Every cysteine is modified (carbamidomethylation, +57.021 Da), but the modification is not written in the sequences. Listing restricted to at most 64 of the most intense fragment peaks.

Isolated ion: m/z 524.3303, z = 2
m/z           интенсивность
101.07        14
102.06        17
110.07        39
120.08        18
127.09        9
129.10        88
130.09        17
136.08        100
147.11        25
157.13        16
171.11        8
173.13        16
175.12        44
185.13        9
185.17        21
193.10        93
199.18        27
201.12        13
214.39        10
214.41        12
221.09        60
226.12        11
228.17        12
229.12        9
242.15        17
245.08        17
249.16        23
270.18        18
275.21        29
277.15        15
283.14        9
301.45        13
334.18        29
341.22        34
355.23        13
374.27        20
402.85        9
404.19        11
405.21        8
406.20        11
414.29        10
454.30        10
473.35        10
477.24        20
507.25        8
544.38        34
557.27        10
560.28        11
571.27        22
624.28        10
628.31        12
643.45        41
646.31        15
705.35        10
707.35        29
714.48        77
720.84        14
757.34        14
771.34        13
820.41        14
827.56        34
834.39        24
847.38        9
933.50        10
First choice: GYLAVAVVKK, 99%
Modifications: none; Calculated mass: 1046.6488 Da; Precursor mass error: -2.6 ppm; Share of listed intensity explained: 59%; Bonds covered: 8 of 9; Neutral mass: 1046.646 Da; Residues whose order the peaks leave open: G1-Y2
Annotation: 147.11: y1 +K; 275.21: y2 +K; 374.27: y3 +V; 473.35: y4 +V; 544.38: y5 +A; 643.45: y6 +V; 714.48: y7 +A; 827.56: y8 +L; 414.29: y8²⁺; 221.09: b2 +GY; 334.18: b3 +L; 405.21: b4 +A; 129.10: y1-H2O; 130.09: y1-NH3; 193.10: a2; 157.13: internal LA-CO; 171.11: internal AV; 185.13: internal LA; 228.17: internal VK; 242.15: internal AVA; 249.16: internal YL-CO; 270.18: internal VAV; 277.15: internal YL; 341.22: internal AVAV; 355.23: internal LAVA; 136.08: immonium Y

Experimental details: Source organism: Sus scrofa domesticus. The sample was digested using trypsin. Data were collected with HCD fragmentation on Q Exactive HF.